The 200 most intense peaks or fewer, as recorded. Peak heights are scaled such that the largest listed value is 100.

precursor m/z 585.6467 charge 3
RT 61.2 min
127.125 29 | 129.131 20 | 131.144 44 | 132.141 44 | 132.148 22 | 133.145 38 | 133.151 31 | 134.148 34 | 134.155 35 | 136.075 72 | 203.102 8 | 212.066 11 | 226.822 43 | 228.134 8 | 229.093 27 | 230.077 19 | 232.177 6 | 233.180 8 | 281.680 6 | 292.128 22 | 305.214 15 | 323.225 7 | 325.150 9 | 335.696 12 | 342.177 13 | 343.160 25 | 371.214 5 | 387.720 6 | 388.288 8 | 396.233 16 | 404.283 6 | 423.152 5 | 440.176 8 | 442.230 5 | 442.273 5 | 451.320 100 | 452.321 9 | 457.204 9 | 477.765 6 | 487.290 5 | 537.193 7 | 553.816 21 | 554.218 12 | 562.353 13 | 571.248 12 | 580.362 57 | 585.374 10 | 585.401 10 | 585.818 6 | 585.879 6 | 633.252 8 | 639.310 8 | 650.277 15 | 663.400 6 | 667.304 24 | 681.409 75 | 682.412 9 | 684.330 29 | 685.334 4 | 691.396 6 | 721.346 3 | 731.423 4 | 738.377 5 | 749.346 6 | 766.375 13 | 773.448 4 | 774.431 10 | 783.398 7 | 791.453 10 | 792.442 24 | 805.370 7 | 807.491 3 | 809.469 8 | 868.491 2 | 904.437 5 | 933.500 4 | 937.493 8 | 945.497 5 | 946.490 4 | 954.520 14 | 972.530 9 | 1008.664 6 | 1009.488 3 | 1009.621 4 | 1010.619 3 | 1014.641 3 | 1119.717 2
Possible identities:
1. NNLDNLVYQTEK[+304.2071] (0.99)
Elemental formula: C70[13C]7H124N18[15N]2O26
Theoretical neutral mass: 1753.9171 Da
Bonds covered: 10 of 11
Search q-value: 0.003
From protein: Chaperone protein DnaK (dnaK, Q6MNF8)
Organism: Bdellovibrio bacteriovorus
Precursor neutral mass: 1753.918 Da
Fragment annotation: 451.320 = y1 | 580.362 = y2 | 681.409 = y3 | 809.469 = y4 | 972.530 = y5 | 229.093 = b2 | 342.177 = b3 | 457.204 = b4 | 571.248 = b5 | 684.330 = b6 | 783.398 = b7 | 562.353 = y2-H2O | 281.680 = y2-H2O++ | 663.400 = y3-H2O | 791.453 = y4-H2O | 792.442 = y4-NH3 | 396.233 = y4-H2O++ | 954.520 = y5-H2O | 477.765 = y5-H2O++ | 212.066 = b2-NH3 | 325.150 = b3-NH3 | 440.176 = b4-NH3 | 554.218 = b5-NH3 | 667.304 = b6-NH3 | 766.375 = b7-NH3 | 228.134 = internal NL | 230.077 = internal DN | 292.128 = internal YQ | 343.160 = internal NLD | 442.230 = internal DNLV | 136.075 = immonium Y | 305.214 = tag ion | 127.125 = tag reporter | 129.131 = tag reporter | 131.144 = tag reporter | 132.141 = tag reporter | 132.148 = tag reporter | 133.145 = tag reporter | 133.151 = tag reporter | 134.148 = tag reporter | 134.155 = tag reporter | 452.321 = y1 iso1 | 682.412 = y3 iso1 | 685.334 = b6 iso1

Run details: Protease for the digest: trypsin. Instrument for these spectra: Orbitrap Fusion Lumos.